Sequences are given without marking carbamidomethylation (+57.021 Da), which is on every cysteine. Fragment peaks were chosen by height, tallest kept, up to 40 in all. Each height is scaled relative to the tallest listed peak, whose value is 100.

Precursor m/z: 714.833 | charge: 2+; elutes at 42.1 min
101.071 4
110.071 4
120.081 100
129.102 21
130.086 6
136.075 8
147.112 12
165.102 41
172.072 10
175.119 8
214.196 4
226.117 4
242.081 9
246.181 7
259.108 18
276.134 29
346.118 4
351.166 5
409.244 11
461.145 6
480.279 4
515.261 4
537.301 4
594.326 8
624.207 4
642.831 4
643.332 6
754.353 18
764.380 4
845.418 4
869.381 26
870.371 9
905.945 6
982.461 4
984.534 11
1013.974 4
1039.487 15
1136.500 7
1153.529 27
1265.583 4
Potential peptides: {"FQNGIDCGGAYVK": "99%"}
Formula: C62H93N17O20S
Share of listed intensity explained: 71%
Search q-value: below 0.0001
Precursor neutral mass: 1427.651 Da
Order not fixed by the main ion series: F1-Q2
Explained peaks: Q immonium at 101.071; F immonium at 120.081; y1-H2O at 129.102; y1-NH3 at 130.086; Y immonium at 136.075; y1 at 147.112; int(NG) at 172.072; y2 at 246.181; b2-NH3 at 259.108; b2 at 276.134; int(CGGA) at 346.118; y3 at 409.244; y4 at 480.279; y5 at 537.301; y6 at 594.326; y7 at 754.353; y8 at 869.381; y9 at 982.461; y10 at 1039.487; y11-NH3 at 1136.500; y11 at 1153.529

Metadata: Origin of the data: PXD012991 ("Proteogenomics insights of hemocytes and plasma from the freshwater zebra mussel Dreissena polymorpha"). The analysed material came from Dreissena polymorpha. Digestion was done with trypsin. Measurements were performed with Q Exactive as the instrument.